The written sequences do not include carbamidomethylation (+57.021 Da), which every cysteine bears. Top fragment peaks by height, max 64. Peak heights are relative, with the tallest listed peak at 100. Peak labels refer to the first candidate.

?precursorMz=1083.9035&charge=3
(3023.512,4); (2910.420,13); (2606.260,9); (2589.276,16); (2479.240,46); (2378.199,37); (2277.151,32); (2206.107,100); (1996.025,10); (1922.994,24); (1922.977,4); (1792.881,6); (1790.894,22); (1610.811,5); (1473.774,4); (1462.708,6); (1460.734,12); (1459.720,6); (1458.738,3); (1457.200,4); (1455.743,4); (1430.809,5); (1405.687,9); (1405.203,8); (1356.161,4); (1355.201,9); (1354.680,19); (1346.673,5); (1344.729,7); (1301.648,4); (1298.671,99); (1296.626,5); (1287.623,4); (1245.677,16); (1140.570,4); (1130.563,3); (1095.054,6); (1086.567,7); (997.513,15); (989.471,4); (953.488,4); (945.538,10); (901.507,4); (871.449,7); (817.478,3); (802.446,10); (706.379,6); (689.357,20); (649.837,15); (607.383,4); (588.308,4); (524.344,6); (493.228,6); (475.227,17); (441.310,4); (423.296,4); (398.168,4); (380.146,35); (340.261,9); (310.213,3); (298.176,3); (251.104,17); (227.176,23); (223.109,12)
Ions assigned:
2206.107	b21
2479.240	y23
2378.199	y22
2277.151	y21
1922.994	y17
227.176	b2
1354.680	y25++
1245.677	y11
2589.276	y24-H2O
997.513	y18++
2910.420	y27
945.538	y8
340.261	b3
1405.203	y26++
1344.729	y12
1095.054	b21-NH3++
524.344	b5-H2O
3023.512	y28
441.310	b4
1455.743	y27++
1473.774	y13
953.488	b18++
423.296	b4-H2O
817.478	y7
1130.563	y21-NH3++
Interpretation: LILTTTQTTAPDAPTNHEVSNVQETSIVIR
Probability correct: 99%
Could also be: none
Mass error: -0.1 ppm
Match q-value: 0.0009
From protein: Fibronectin (fn1b, A2CEW3)

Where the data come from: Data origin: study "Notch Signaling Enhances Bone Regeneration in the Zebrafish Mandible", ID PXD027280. The sample was obtained from Danio rerio. The enzyme used for digestion was trypsin. The spectra were recorded on Q Exactive HF. Fragments with a clear isotope pattern were recalculated as singly charged ions.